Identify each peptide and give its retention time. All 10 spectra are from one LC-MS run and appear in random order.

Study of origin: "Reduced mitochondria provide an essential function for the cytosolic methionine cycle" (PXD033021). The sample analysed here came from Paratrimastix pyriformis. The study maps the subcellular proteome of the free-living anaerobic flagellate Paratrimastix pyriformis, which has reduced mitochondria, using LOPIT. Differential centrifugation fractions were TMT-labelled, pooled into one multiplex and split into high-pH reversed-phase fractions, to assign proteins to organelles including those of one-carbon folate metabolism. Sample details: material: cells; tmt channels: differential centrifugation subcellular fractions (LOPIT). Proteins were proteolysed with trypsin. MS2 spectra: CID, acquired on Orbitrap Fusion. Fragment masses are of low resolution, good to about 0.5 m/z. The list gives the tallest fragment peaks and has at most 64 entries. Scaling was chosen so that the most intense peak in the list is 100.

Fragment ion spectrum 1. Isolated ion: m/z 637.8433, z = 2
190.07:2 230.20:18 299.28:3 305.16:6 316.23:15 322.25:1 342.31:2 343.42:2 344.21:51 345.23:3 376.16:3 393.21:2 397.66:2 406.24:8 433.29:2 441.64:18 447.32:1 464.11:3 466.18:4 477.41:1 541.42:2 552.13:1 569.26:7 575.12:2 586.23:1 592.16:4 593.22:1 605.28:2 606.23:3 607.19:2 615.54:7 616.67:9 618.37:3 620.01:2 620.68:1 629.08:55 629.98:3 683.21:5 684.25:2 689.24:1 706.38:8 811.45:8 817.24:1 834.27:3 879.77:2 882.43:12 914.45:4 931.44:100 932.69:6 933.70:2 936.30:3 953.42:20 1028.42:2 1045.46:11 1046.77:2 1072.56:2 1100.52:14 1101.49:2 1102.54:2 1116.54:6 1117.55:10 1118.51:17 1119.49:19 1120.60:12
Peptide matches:
  [TMT6plex]-NPQNQAAFR 99%
Ion assignments: 393.21 [y(3)] | 464.11 [y(4)] | 592.16 [y(5)] | 706.38 [y(6)] | 834.27 [y(7)] | 931.44 [y(8)] | 466.18 [y(8) 2+] | 344.21 [b(1)] | 569.26 [b(3)] | 683.21 [b(4)] | 811.45 [b(5)] | 882.43 [b(6)] | 953.42 [b(7)] | 1100.52 [b(8)] | 305.16 [y(2)-NH3] | 376.16 [y(3)-NH3] | 914.45 [y(8)-NH3] | 316.23 [a(1)] | 629.08 [prec-H2O 2+] | 593.22 [y(5) iso1] | 684.25 [b(4) iso1] | 1101.49 [b(8) iso1]
RT: 43.5 min

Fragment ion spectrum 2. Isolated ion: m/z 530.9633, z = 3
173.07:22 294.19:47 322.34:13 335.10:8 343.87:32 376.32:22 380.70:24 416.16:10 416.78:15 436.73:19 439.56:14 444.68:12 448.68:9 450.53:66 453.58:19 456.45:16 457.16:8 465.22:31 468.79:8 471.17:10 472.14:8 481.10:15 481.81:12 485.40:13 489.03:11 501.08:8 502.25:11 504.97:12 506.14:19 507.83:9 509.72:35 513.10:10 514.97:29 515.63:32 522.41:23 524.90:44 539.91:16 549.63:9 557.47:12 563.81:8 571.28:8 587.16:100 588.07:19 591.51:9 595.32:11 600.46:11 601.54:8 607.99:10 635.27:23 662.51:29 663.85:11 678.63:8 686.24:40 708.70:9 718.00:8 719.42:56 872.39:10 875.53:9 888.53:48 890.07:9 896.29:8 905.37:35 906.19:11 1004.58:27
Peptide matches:
  [TMT6plex]-VSVFGWVHQFR 99%
Ion assignments: 322.34 [y(2)] | 450.53 [y(3)] | 587.16 [y(4)] | 294.19 [y(4) 2+] | 686.24 [y(5)] | 343.87 [y(5) 2+] | 872.39 [y(6)] | 436.73 [y(6) 2+] | 465.22 [y(7) 2+] | 416.16 [b(2)] | 662.51 [b(4)] | 719.42 [b(5)] | 905.37 [b(6)] | 453.58 [b(6) 2+] | 1004.58 [b(7)] | 571.28 [b(8) 2+] | 635.27 [b(9) 2+] | 524.90 [prec-H2O 3+] | 588.07 [y(4) iso1] | 906.19 [b(6) iso1]
RT: 112.4 min

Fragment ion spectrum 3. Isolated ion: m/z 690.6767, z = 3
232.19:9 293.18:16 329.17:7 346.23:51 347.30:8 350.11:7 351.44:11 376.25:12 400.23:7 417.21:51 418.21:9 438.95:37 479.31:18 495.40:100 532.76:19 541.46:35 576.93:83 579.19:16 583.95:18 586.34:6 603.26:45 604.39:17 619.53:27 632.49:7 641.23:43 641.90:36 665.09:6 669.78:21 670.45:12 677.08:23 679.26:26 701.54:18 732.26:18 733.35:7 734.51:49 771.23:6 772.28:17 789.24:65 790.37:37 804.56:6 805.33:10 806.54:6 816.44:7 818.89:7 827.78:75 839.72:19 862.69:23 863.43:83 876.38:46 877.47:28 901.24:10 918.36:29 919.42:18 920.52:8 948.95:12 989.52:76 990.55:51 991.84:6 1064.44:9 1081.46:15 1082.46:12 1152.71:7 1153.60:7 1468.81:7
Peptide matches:
  [TMT6plex]-FTTPEAIYEGEWANGR 99%
Ion assignments: 232.19 [y(2)] | 346.23 [y(3)] | 417.21 [y(4)] | 603.26 [y(5)] | 732.26 [y(6)] | 789.24 [y(7)] | 918.36 [y(8)] | 1081.46 [y(9)] | 541.46 [y(9) 2+] | 579.19 [b(3)] | 805.33 [b(5)] | 876.38 [b(6)] | 438.95 [b(6) 2+] | 989.52 [b(7)] | 495.40 [b(7) 2+] | 1152.71 [b(8)] | 576.93 [b(8) 2+] | 641.23 [b(9) 2+] | 669.78 [b(10) 2+] | 734.51 [b(11) 2+] | 827.78 [b(12) 2+] | 948.95 [b(15) 2+] | 329.17 [y(3)-NH3] | 400.23 [y(4)-NH3] | 586.34 [y(5)-NH3] | 771.23 [y(7)-H2O] | 772.28 [y(7)-NH3] | 1064.44 [y(9)-NH3] | 632.49 [b(9)-H2O 2+] | 418.21 [y(4) iso1] | 604.39 [y(5) iso1] | 733.35 [y(6) iso1] | 790.37 [y(7) iso1] | 877.47 [b(6) iso1] | 919.42 [y(8) iso1] | 990.55 [b(7) iso1] | 1082.46 [y(9) iso1]
RT: 117.8 min

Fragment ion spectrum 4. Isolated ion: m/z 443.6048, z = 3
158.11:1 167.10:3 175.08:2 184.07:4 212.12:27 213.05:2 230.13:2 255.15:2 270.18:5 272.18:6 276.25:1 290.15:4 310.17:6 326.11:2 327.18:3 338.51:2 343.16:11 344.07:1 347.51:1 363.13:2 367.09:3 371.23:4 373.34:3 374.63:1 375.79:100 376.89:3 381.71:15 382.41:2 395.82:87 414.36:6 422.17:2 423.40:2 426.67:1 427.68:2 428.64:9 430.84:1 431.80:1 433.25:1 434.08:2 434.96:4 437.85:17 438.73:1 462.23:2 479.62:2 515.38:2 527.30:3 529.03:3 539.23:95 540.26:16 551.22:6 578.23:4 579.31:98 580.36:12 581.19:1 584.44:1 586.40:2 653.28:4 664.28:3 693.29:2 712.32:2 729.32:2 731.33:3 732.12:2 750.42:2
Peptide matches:
  [TMT6plex]-LVHPNPAVPR 99%
Ion assignments: 272.18 [y(2)] | 371.23 [y(3)] | 539.23 [y(5)] | 270.18 [y(5) 2+] | 653.28 [y(6)] | 327.18 [y(6) 2+] | 375.79 [y(7) 2+] | 343.16 [b(1)] | 579.31 [b(3)] | 290.15 [b(3) 2+] | 395.82 [b(5) 2+] | 551.22 [a(3)] | 437.85 [prec-H2O 3+] | 540.26 [y(5) iso1] | 580.36 [b(3) iso1]
RT: 54.9 min

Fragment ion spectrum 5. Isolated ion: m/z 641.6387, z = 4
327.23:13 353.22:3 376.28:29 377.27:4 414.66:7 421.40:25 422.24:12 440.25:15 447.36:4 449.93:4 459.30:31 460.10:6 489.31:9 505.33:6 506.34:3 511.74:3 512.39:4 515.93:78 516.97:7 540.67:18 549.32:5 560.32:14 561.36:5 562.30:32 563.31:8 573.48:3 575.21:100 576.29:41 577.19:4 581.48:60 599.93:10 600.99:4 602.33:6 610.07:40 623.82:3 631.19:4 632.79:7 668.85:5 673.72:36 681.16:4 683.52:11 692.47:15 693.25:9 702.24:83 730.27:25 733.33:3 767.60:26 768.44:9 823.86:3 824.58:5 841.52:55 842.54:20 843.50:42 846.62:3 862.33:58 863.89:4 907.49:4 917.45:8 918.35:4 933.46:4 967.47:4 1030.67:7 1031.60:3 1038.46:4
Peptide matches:
  [TMT6plex]-FGDPSIALMGFK[TMT6plex]PLAALK[TMT6plex] 99%
Ion assignments: 376.28 [y(1)] | 489.31 [y(2)] | 560.32 [y(3)] | 841.52 [y(6)] | 421.40 [y(6) 2+] | 599.93 [y(7) 2+] | 702.24 [y(9) 2+] | 767.60 [y(10) 2+] | 549.32 [b(3)] | 733.33 [b(5)] | 917.45 [b(7)] | 1030.67 [b(8)] | 515.93 [b(8) 2+] | 581.48 [b(9) 2+] | 610.07 [b(10) 2+] | 683.52 [b(11) 2+] | 862.33 [b(12) 2+] | 561.36 [y(3) iso1] | 842.54 [y(6) iso1] | 918.35 [b(7) iso1] | 1031.60 [b(8) iso1]
RT: 153.9 min

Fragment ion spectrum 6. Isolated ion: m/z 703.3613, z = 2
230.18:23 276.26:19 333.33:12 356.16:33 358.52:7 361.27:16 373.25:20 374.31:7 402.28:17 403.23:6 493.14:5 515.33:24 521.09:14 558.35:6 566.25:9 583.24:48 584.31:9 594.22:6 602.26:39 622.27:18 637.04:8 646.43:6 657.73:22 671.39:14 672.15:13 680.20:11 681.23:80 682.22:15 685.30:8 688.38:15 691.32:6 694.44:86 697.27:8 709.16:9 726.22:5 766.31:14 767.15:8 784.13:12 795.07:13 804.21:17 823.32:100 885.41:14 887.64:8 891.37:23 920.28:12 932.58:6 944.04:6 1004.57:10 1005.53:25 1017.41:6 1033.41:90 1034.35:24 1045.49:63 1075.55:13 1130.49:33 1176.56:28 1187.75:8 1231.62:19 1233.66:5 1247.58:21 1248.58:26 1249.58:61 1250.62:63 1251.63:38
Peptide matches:
  [TMT6plex]-MC[Carbamidomethyl]TSNPLPTR 99%
Ion assignments: 276.26 [y(2)] | 373.25 [y(3)] | 583.24 [y(5)] | 697.27 [y(6)] | 885.41 [y(8)] | 1045.49 [y(9)] | 361.27 [b(1)] | 521.09 [b(2)] | 622.27 [b(3)] | 709.16 [b(4)] | 823.32 [b(5)] | 920.28 [b(6)] | 1033.41 [b(7)] | 1130.49 [b(8)] | 1231.62 [b(9)] | 356.16 [y(3)-NH3] | 691.32 [b(4)-H2O] | 333.33 [a(1)] | 493.14 [a(2)] | 594.22 [a(3)] | 1005.53 [a(7)] | 694.44 [prec-H2O 2+] | 374.31 [y(3) iso1] | 584.31 [y(5) iso1] | 1034.35 [b(7) iso1]
RT: 67.1 min

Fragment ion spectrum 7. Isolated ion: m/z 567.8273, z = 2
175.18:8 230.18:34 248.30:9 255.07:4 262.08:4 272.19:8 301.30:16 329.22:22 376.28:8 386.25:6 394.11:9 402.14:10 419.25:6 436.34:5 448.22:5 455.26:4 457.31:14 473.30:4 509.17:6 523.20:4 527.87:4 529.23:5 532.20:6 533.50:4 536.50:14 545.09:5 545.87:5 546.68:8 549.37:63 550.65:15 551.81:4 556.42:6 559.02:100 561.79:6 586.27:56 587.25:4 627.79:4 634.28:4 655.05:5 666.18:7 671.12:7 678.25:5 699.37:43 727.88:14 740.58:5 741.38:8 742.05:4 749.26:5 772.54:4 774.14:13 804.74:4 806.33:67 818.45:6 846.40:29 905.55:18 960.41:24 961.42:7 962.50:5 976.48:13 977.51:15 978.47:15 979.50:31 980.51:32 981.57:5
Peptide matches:
  [TMT6plex]-VGAELFNR 99%
Ion assignments: 175.18 [y(1)] | 549.37 [y(4)] | 678.25 [y(5)] | 749.26 [y(6)] | 806.33 [y(7)] | 329.22 [b(1)] | 386.25 [b(2)] | 457.31 [b(3)] | 586.27 [b(4)] | 699.37 [b(5)] | 846.40 [b(6)] | 960.41 [b(7)] | 532.20 [y(4)-NH3] | 301.30 [a(1)] | 818.45 [a(6)] | 559.02 [prec-H2O 2+] | 587.25 [b(4) iso1] | 961.42 [b(7) iso1]
RT: 83.0 min

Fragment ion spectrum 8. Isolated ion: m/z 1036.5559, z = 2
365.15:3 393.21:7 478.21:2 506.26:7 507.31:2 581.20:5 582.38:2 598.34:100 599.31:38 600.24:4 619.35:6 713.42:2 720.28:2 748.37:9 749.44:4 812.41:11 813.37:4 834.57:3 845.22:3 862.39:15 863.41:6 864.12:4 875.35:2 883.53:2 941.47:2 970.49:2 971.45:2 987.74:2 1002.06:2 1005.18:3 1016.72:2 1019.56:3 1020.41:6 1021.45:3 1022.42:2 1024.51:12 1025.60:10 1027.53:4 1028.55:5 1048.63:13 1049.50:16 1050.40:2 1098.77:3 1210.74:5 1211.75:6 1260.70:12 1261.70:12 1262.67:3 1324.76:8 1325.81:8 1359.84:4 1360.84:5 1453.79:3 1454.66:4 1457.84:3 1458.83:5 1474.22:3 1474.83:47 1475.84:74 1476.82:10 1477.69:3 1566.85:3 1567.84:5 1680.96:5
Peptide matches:
  [TMT6plex]-YILENWPDVDPNVLR 99%
Ion assignments: 598.34 [y(5)] | 713.42 [y(6)] | 812.41 [y(7)] | 1024.51 [y(9)] | 1210.74 [y(10)] | 1324.76 [y(11)] | 1453.79 [y(12)] | 1566.85 [y(13)] | 393.21 [b(1)] | 506.26 [b(2)] | 619.35 [b(3)] | 748.37 [b(4)] | 862.39 [b(5)] | 1048.63 [b(6)] | 1260.70 [b(8)] | 1359.84 [b(9)] | 1474.83 [b(10)] | 1457.84 [b(10)-NH3] | 365.15 [a(1)] | 478.21 [a(2)] | 720.28 [a(4)] | 834.57 [a(5)] | 1020.41 [a(6)] | 1027.53 [prec-H2O 2+] | 507.31 [b(2) iso1] | 599.31 [y(5) iso1] | 749.44 [b(4) iso1] | 813.37 [y(7) iso1] | 863.41 [b(5) iso1] | 1025.60 [y(9) iso1] | 1261.70 [b(8) iso1] | 1325.81 [y(11) iso1]
RT: 144.2 min

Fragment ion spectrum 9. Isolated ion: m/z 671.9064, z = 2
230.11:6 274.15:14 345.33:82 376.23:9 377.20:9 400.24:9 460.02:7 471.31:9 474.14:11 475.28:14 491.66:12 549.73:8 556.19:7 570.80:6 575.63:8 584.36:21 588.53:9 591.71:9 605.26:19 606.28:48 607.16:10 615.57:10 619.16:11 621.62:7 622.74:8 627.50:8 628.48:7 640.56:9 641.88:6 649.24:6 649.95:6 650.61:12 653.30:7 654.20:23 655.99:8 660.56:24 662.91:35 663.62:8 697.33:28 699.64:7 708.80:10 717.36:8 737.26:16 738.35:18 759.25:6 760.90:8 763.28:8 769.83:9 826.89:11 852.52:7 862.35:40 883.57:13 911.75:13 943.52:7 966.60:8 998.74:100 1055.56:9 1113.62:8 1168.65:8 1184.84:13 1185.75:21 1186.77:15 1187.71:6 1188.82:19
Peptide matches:
  [TMT6plex]-GLALLWDGLR 99%
Ion assignments: 345.33 [y(3)] | 460.02 [y(4)] | 759.25 [y(6)] | 943.52 [y(8)] | 400.24 [b(2)] | 471.31 [b(3)] | 584.36 [b(4)] | 697.33 [b(5)] | 883.57 [b(6)] | 998.74 [b(7)] | 1055.56 [b(8)] | 1168.65 [b(9)] | 662.91 [prec-H2O 2+]
RT: 139.9 min

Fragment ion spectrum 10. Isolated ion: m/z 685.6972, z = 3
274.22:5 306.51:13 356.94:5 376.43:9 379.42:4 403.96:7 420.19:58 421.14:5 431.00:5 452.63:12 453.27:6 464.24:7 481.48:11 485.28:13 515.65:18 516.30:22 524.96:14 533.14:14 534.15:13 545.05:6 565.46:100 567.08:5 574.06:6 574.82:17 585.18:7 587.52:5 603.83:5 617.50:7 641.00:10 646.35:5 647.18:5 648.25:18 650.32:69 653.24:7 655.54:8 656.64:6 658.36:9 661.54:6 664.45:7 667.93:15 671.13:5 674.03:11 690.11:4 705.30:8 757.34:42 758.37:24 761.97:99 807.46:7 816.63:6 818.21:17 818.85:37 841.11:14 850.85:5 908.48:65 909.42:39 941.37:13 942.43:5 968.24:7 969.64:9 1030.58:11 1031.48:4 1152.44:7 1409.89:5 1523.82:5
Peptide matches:
  [TMT6plex]-EDLAVFGSVFDILNMR 99%
Ion assignments: 420.19 [y(3)] | 533.14 [y(4)] | 646.35 [y(5)] | 908.48 [y(7)] | 650.32 [y(11) 2+] | 658.36 [b(4)] | 757.34 [b(5)] | 481.48 [b(7) 2+] | 524.96 [b(8) 2+] | 648.25 [b(10) 2+] | 1409.89 [b(11)] | 705.30 [b(11) 2+] | 761.97 [b(12) 2+] | 818.85 [b(13) 2+] | 941.37 [b(15) 2+] | 641.00 [y(11)-H2O 2+] | 1030.58 [b(8)-H2O] | 565.46 [b(9)-H2O 2+] | 421.14 [y(3) iso1] | 758.37 [b(5) iso1] | 909.42 [y(7) iso1] | 1031.48 [b(8)-H2O iso1]
RT: 184.1 min